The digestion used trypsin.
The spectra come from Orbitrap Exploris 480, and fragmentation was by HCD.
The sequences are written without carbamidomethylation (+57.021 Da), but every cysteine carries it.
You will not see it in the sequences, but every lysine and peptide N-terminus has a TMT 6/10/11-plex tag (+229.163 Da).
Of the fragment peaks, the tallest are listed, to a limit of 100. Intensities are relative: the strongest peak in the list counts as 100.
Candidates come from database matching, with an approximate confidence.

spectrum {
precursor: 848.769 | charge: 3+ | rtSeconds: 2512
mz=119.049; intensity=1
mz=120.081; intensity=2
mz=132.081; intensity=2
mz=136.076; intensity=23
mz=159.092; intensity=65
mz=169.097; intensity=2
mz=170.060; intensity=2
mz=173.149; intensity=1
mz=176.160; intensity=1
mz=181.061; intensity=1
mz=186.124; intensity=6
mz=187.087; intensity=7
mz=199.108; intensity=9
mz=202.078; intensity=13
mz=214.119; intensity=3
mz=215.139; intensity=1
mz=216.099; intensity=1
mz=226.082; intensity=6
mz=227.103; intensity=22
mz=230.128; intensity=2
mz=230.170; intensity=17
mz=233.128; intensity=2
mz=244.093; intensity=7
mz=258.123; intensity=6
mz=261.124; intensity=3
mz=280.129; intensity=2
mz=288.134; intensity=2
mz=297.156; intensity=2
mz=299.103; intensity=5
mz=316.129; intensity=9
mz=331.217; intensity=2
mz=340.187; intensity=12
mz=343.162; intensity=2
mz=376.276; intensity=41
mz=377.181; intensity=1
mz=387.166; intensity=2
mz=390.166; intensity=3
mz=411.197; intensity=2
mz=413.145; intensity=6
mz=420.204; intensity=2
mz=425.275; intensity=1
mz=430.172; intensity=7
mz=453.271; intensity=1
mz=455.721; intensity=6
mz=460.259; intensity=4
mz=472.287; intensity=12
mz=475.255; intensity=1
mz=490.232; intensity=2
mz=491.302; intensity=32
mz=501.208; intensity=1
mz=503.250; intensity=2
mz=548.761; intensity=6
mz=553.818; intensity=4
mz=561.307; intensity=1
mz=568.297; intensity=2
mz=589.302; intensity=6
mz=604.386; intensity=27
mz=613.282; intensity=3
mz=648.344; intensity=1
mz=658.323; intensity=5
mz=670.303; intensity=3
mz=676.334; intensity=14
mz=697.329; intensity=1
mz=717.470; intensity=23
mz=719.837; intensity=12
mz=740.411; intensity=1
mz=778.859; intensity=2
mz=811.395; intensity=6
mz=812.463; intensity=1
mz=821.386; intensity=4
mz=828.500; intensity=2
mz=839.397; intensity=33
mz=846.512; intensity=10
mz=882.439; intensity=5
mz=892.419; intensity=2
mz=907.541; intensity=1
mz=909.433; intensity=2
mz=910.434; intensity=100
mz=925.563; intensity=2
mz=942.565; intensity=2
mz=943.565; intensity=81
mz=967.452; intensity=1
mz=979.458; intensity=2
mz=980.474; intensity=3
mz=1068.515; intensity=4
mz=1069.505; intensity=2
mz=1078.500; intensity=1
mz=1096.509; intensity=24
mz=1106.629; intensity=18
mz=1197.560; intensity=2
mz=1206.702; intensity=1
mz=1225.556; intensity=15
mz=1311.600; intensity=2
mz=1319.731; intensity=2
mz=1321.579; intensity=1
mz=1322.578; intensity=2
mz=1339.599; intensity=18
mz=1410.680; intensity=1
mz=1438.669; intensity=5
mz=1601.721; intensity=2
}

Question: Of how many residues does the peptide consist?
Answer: It has 17 residues.

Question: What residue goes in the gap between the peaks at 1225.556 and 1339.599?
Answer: Gap: 114.043 | Match: asparagine (N) | Residue mass: 114.043

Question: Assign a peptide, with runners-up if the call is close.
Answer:
1) TEESYAWENVYPELLDK, 99%

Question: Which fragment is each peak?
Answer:
136.076	imm. Y
159.092	imm. W
186.124	internal NV-28
199.108	internal PE-28
214.119	internal NV
216.099	internal EN-28
226.082	internal EN-18
227.103	internal PE
230.128	internal AW-28
230.170	cleaved tag
233.128	internal YP-28
244.093	internal EN
258.123	internal AW
261.124	internal YP
288.134	internal WE-28
316.129	internal WE
331.217	b(1)
340.187	internal PEL
343.162	internal ENV
376.276	y(1)
377.181	internal NVY
387.166	internal AWE
390.166	internal YPE
430.172	internal WEN
453.271	internal PELL
460.259	b(2)
472.287	y(6)^2
491.302	y(2)
501.208	internal AWEN
503.250	internal YPEL
553.818	y(7)^2
561.307	a(3)
568.297	internal PELLD
589.302	b(3)
604.386	y(3)
648.344	a(4)
658.323	b(4)-18
676.334	b(4)
717.470	y(4)
821.386	b(5)-18
828.500	y(5)-18
839.397	b(5)
846.512	y(5)
882.439	a(6)
892.419	b(6)-18
910.434	b(6)
925.563	y(6)-18
943.565	y(6)
1068.515	a(7)
1078.500	b(7)-18
1096.509	b(7)
1106.629	y(7)
1197.560	a(8)
1225.556	b(8)
1311.600	a(9)
1319.731	y(9)
1321.579	b(9)-18
1322.578	b(9)-17
1339.599	b(9)
1410.680	a(10)
1438.669	b(10)
1601.721	b(11)